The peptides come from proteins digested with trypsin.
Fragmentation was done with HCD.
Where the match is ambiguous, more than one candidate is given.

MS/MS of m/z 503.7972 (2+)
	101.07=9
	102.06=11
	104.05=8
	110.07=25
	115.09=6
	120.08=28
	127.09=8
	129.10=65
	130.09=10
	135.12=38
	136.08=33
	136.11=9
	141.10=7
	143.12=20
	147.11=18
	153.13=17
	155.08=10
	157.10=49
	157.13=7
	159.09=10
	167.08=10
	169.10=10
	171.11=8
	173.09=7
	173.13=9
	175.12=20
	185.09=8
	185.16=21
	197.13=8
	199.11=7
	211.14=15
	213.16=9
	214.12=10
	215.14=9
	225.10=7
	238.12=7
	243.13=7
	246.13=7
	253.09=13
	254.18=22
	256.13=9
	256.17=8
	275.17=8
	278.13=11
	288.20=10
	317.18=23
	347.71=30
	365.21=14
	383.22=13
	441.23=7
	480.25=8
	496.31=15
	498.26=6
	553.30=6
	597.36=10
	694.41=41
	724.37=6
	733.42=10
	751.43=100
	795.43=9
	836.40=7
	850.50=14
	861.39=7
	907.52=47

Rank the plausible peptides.
  VGVGPTIETK[+6.0201], probability 0.99

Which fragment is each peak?
y1 = 153.13; y2 = 254.18; y3 = 383.22; y4 = 496.31; y5 = 597.36; y6 = 694.41; y6++ = 347.71; y7 = 751.43; y8 = 850.50; y9 = 907.52; b2 = 157.10; b3 = 256.17; y1-H2O = 135.12; y1-NH3 = 136.11; y3-H2O = 365.21; y7-H2O = 733.42; a2 = 129.10; int GP-CO = 127.09; int GP = 155.08; int PT-CO = 171.11; int TI-H2O = 197.13; int PT = 199.11; int GVG = 214.12; int TI = 215.14; int GPT-H2O = 238.12; int IE = 243.13; int GPT = 256.13; int PTIE = 441.23; Imm-E = 102.06

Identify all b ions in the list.
b2 and b3.

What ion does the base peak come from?
Identity of m/z 751.43: y7 - the last 7 residues (GPTIETK), charge 1+.